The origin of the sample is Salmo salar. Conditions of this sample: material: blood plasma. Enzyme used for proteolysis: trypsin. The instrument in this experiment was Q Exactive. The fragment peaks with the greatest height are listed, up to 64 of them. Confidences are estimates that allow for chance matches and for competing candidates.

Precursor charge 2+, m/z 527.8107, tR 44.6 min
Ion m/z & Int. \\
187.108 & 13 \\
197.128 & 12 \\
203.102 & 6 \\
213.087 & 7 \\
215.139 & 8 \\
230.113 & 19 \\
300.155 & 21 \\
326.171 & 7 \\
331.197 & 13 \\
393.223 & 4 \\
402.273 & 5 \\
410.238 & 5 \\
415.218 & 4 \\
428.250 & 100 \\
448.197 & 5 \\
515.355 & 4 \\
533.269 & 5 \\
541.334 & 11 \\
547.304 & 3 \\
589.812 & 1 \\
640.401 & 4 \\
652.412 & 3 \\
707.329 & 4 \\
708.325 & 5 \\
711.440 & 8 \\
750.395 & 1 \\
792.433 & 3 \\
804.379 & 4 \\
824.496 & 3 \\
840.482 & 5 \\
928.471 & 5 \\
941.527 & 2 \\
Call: LTEAVIPPSK, probability 99%
Molecular formula: C48H83N11O15
Calculated mass: 1053.6070 Da
Precursor error: -0.2 ppm
Bonds covered: 7 of 9
Observed mass: 1053.607 Da
Matched peaks: 197.128 is b2-H2O, 215.139 is b2, 300.155 is int(EAV), 326.171 is b3-H2O, 331.197 is y3, 410.238 is y4-H2O, 415.218 is b4, 428.250 is y4, 541.334 is y5, 640.401 is y6, 711.440 is y7, 840.482 is y8, 941.527 is y9